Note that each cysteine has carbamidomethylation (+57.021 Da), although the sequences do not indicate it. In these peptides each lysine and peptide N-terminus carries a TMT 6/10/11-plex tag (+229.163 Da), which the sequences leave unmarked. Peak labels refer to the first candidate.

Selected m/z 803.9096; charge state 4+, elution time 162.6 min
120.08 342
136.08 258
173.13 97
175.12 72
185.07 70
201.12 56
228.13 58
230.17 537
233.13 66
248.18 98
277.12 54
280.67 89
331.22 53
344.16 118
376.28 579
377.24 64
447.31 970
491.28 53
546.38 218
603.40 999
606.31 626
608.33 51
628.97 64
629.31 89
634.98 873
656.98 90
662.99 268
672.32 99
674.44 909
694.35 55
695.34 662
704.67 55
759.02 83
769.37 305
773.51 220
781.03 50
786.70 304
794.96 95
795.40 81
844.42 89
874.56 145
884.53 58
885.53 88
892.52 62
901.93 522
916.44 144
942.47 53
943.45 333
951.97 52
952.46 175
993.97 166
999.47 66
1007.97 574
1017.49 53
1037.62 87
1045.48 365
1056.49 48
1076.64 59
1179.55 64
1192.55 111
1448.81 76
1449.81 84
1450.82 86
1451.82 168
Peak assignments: 376.28 y1 +K, 447.31 y2 +A, 546.38 y3 +V, 603.40 y4 +G, 674.44 y5 +A, 773.51 y6 +V, 874.56 y7 +T, 1037.62 y8 +Y, 377.24 b1 +F, 491.28 b2 +N, 606.31 b3 +D, 769.37 b4 +Y, 916.44 b5 +F, 1045.48 b6 +E, 1192.55 b7 +F, 844.42 b11(2+), 901.93 b12(2+) +D, 1017.49 a6, 173.13 int TV-CO, 201.12 int TV, 228.13 int VAG, 277.12 int FE, 120.08 imm. F, 136.08 imm. Y, 230.17 intact tag
Match: FNDYFEFPRELDM(ox)EPYTVAGVAK
Est. probability: 99%
Could also be: none in contention
PTMs: oxidation on M13; Molecular formula: C143[13C]8H220N30[15N]2O43S; Monoisotopic mass: 3211.5942 Da; Bonds covered: 17 of 22; Protein's organism: Homo sapiens; Observed mass: 3211.609 Da; Stretches of unproven order: P8-L11, M13-P15

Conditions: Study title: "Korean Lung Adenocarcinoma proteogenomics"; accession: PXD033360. Taxonomy: Homo sapiens. Protein cleavage by trypsin. How were the spectra acquired? On Q Exactive, using HCD.